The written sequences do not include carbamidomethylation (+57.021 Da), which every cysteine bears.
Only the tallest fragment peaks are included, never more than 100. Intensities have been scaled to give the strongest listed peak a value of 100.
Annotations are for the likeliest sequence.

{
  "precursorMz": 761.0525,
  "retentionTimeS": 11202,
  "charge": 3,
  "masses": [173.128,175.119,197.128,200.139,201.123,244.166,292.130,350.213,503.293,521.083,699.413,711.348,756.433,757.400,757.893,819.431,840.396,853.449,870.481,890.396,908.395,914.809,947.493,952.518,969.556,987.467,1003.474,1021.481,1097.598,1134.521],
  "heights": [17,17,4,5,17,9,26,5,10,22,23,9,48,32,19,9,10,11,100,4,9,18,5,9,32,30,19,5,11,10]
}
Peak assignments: 175.119: y1 | 503.293: y4 | 699.413: y6 | 350.213: y6++ | 756.433: y7 | 870.481: y8 | 969.556: y9 | 1097.598: y10 | 908.395: b8 | 1021.481: b9 | 853.449: y8-NH3 | 952.518: y9-NH3 | 890.396: b8-H2O | 1003.474: b9-H2O | 173.128: int SL-CO | 197.128: int PV | 201.123: int SL | 292.130: int YQ
Likeliest peptide: QFSLSESELYQVNGPVNLTR [strong, 90%]
Elemental formula: C100H157N27O34
Theoretical neutral mass: 2280.1386 Da
Precursor mass error: -1.3 ppm
Matched intensity: 67%
Cleavages seen: 9 of 19
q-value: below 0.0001
Protein match: Polyphosphate kinase (ppk, Q88CG4)
Protein positions: 318-337
Species: Pseudomonas putida
Precursor neutral mass: 2280.136 Da

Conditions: Species of origin: Pseudomonas putida KT2440. Sample conditions: strain: PaW85 (KT2440 isogenic); material: whole cells; genotype: truA deletion; medium: M9 glucose + casamino acids; time: mid-log phase. Cleaved with trypsin. Run on LTQ Orbitrap XL.